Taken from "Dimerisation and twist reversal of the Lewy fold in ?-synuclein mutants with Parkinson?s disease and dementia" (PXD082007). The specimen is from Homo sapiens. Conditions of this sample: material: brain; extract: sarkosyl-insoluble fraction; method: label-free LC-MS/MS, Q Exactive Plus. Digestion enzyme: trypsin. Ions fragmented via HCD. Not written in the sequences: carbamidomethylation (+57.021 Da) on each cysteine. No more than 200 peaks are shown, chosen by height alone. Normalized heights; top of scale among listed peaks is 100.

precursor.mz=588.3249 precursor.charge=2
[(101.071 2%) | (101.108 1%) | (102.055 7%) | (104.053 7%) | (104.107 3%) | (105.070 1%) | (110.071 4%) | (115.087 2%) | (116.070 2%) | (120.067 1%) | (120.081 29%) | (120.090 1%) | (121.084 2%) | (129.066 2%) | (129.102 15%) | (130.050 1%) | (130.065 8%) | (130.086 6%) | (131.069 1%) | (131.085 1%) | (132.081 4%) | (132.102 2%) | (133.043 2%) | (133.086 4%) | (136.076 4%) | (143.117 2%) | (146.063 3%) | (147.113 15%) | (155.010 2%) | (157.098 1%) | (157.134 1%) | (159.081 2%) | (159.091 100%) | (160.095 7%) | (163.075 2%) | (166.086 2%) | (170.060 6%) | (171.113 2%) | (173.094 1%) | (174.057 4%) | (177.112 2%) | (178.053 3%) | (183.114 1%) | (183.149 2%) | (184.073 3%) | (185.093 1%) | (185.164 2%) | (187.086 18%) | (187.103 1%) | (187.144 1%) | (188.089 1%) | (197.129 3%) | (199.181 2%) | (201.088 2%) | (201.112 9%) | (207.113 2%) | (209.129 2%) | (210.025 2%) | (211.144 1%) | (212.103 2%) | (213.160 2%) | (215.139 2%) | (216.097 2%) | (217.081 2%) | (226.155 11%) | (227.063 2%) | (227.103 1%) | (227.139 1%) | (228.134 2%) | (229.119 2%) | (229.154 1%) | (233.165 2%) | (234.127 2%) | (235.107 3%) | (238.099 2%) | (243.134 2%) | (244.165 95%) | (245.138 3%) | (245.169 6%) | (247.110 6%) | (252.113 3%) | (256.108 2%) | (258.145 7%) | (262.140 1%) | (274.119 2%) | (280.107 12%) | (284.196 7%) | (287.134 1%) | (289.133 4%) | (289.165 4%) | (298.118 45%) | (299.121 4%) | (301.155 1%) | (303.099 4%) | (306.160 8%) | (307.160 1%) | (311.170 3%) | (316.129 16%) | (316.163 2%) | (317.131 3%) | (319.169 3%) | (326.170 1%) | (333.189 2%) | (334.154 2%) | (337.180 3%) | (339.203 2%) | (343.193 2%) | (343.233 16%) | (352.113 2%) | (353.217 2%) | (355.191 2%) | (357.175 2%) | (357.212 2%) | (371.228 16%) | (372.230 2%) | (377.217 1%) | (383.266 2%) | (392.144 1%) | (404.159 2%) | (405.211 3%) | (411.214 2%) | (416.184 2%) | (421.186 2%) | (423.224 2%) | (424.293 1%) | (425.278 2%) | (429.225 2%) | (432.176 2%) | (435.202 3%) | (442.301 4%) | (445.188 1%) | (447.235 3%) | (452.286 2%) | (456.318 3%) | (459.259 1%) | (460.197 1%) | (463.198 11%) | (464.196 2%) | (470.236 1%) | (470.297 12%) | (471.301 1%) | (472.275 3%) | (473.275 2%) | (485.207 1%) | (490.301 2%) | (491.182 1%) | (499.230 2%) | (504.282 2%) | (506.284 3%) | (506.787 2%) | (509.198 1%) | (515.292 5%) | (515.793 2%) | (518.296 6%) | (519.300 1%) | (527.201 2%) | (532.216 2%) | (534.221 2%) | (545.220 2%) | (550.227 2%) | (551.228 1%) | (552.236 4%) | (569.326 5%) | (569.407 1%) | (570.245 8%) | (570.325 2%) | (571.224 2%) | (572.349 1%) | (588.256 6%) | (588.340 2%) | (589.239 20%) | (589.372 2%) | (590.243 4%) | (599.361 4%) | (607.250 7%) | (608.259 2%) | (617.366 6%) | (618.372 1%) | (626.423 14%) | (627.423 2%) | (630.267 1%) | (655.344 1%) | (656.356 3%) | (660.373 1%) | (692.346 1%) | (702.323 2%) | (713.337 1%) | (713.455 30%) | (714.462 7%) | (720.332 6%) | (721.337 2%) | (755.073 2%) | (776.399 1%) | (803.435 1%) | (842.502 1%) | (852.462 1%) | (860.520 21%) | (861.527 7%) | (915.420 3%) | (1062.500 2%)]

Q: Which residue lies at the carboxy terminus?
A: K = lysine.

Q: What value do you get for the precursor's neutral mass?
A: The expression (m/z − 1.00728) × 2 evaluates to 1174.635 Da.

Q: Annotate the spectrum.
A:
mz,ion
147.11,y1 +K
244.17,y2 +P
343.23,y3 +V
456.32,y4 +L
569.41,y5 +L
626.42,y6 +G
713.46,y7 +S
860.52,y8 +F
130.05,b1 +[Acetyl]-S
316.13,b2 +W
463.20,b3 +F
550.23,b4 +S
607.25,b5 +G
720.33,b6 +L
129.10,y1-18
130.09,y1-17
226.16,y2-18
227.14,y2-17
842.50,y8-18
515.29,y9-17^2
298.12,b2-18
445.19,b3-18
532.22,b4-18
702.32,b6-18
102.06,a1
435.20,a3
143.12,GL-28 internal
171.11,GL internal
185.16,LV-28 internal
197.13,VP internal
207.11,FS-28 internal
213.16,LV internal
235.11,FS internal
258.15,SGL internal
284.20,GLL internal
306.16,WF-28 internal
334.15,WF internal
371.23,SGLL internal
383.27,GLLV internal
405.21,FSGL internal
421.19,WFS internal
101.11,immonium K
120.08,immonium F
159.09,immonium W
121.08,immonium F M+1
160.10,immonium W M+1
245.17,y2 M+1
299.12,b2-18 M+1
307.16,WF-28 internal M+1
317.13,b2 M+1
372.23,SGLL internal M+1
515.79,y9-17^2 M+1
551.23,b4 M+1
608.26,b5 M+1
627.42,y6 M+1
714.46,y7 M+1
721.34,b6 M+1
861.53,y8 M+1

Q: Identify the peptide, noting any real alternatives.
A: {"[Acetyl]-SWFSGLLVPK": "99%"}

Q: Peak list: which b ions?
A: b1, b2, b3, b4, b5 and b6.

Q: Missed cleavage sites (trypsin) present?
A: Zero missed sites.